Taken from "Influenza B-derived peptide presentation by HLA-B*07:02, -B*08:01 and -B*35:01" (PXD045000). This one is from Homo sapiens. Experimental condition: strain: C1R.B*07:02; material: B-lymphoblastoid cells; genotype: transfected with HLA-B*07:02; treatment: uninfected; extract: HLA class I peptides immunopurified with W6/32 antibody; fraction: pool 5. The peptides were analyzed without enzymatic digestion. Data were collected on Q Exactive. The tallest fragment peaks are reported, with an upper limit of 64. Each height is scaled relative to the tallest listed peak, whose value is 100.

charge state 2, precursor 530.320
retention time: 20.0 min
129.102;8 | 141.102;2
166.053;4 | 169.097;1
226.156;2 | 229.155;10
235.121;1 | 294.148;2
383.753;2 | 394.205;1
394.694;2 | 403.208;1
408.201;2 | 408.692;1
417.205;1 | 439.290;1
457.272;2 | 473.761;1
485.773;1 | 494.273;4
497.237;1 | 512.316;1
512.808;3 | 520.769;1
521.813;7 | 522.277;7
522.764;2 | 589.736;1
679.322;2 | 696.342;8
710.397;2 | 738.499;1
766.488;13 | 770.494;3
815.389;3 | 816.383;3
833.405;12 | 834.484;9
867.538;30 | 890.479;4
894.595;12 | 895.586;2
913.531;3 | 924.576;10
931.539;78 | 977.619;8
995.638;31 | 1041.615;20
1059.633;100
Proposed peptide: KPGTRLLKM[Oxidation] 90%
Mods: oxidation on M9
Elemental formula: C46H86N14O12S
Calculated monoisotopic mass: 1058.6270 Da
Share of listed intensity explained: 62%
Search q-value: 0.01
Order not shown by the fragments: G3-L7
Ions assigned: 166.053 [y1], 226.156 [b2], 294.148 [y2], 383.753 [b7^2], 439.290 [b8-NH3^2], 457.272 [y8-H2O^2], 521.813 [p-NH3^2], 738.499 [a7], 766.488 [b7], 834.484 [y7], 867.538 [y8-CH4SO], 894.595 [b8], 913.531 [y8-H2O], 931.539 [y8], 1059.633 [p]